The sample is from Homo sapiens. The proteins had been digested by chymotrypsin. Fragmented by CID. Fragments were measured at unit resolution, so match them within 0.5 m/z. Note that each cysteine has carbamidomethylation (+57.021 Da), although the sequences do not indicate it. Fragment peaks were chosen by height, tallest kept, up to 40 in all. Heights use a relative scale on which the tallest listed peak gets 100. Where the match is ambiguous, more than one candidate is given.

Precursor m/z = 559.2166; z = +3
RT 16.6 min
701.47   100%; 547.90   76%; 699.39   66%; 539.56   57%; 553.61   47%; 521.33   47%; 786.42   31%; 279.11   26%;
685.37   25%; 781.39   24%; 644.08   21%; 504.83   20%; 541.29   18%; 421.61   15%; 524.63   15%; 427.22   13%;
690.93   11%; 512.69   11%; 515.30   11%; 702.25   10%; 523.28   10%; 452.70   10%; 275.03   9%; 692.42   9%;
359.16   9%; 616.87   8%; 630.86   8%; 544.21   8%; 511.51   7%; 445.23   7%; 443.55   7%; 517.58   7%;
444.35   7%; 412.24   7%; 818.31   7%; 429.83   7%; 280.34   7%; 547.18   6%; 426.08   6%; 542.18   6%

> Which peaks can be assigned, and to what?
275.03 b(2)
279.11 y(2)
421.61 y(6)^2+
521.33 y(12)^3+
630.86 b(10)^2+
644.08 y(10)^2+
692.42 y(11)-H2O^2+
699.39 b(11)^2+
701.47 y(11)^2+
781.39 y(12)^2+
818.31 b(7)-NH3

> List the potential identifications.
#1 NCDSRSDQCHHPY 0.99

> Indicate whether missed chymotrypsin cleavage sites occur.
No, none.